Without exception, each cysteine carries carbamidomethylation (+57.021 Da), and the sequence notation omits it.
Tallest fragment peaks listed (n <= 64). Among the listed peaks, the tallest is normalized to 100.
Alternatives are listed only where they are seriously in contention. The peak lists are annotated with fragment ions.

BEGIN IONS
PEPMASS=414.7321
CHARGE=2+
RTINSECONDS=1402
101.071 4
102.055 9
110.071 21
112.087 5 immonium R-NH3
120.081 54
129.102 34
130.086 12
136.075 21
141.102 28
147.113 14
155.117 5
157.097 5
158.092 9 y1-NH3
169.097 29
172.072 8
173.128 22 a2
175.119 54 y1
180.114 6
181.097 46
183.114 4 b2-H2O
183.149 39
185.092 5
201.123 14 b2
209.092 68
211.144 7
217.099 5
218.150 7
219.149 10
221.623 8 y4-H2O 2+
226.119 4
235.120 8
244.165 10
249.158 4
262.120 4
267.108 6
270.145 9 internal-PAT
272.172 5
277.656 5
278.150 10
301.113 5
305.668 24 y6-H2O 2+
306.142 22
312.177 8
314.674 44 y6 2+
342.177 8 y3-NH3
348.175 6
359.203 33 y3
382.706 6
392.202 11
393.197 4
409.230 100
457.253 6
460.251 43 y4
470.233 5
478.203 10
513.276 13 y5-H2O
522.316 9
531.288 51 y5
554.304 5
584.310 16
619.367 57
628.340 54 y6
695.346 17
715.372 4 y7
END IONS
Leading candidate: LSPATPSR
Assignment confidence: 0.99
Formula: C35H61N11O12
Explained intensity: 34%
Observed mass: 827.450 Da
Residues the ladder does not order: P6-S7

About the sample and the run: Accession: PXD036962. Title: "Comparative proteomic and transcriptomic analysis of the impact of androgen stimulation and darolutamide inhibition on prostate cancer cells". The sample was prepared from Homo sapiens. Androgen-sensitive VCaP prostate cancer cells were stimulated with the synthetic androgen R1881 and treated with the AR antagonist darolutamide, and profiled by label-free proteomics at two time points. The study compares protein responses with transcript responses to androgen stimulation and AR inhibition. The sample: strain: VCaP; material: prostate cancer cell line. The digesting enzyme was trypsin. The measurements used Q Exactive Plus as the mass spectrometer and HCD for fragmentation.